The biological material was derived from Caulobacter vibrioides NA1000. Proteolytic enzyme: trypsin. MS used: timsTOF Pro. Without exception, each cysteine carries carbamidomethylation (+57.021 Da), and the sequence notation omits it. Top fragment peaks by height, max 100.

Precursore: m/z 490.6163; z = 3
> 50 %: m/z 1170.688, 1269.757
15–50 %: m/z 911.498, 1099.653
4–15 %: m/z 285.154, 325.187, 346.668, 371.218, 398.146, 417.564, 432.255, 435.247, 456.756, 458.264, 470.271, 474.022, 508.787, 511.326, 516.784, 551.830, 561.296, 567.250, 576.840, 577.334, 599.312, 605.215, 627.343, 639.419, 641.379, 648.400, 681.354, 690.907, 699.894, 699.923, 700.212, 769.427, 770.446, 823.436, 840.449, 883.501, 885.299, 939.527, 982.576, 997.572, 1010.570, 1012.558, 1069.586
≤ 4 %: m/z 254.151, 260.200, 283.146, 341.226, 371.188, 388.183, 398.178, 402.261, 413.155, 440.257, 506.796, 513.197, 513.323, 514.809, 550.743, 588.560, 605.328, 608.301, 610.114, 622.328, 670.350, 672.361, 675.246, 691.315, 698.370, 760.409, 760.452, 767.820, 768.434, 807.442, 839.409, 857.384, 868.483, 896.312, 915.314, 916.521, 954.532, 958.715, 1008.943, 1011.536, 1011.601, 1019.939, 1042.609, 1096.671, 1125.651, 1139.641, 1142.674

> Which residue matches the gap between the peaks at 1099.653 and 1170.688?
For a gap of 71.035, the match is alanine (A), with residue mass 71.037.

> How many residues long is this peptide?
It has 14 residues.

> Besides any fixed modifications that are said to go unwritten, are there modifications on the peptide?
None to report.

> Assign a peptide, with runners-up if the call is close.
1. AEVAALREEVAALK | almost certain

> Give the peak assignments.
y2 (260.200); b4 (371.188); y8++ (458.264); internal-ALRE (470.271); y9++ (514.809); b11-H2O++ (561.296); y11-H2O++ (576.840); y11-NH3++ (577.334); y13-H2O++ (690.907); y13++ (699.894); b8-NH3 (823.436); b8 (840.449); y9-NH3 (1011.601); y10 (1099.653); y11 (1170.688); y12 (1269.757)

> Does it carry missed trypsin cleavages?
Cleavage did not occur after R7; the total is 1.

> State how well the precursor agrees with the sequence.
theoretical_mz=490.6156; error=+1.4 ppm.